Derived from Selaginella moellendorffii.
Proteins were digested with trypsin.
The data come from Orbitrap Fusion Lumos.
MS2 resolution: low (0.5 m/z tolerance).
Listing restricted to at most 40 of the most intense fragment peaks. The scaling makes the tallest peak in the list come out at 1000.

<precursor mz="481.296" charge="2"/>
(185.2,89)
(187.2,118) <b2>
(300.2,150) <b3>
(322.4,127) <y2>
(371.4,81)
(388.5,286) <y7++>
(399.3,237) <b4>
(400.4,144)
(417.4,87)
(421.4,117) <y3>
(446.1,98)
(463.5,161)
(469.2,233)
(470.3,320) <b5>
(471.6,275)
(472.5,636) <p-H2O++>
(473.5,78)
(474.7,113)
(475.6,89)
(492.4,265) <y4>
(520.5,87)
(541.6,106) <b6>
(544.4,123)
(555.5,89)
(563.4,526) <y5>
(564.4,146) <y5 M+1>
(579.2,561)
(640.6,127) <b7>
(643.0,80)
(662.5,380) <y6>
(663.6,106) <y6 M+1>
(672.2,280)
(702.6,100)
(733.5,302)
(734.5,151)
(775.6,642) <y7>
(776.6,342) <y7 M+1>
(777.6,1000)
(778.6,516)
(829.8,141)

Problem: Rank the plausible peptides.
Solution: SVLVAAVFR (99%)

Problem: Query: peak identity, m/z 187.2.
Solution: Assignment for m/z 187.2: b2, i.e. the first 2 residues (SV), charge 1+.

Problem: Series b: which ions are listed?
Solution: b2, b3, b4, b5, b6 and b7.

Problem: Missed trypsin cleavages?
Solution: No missed sites.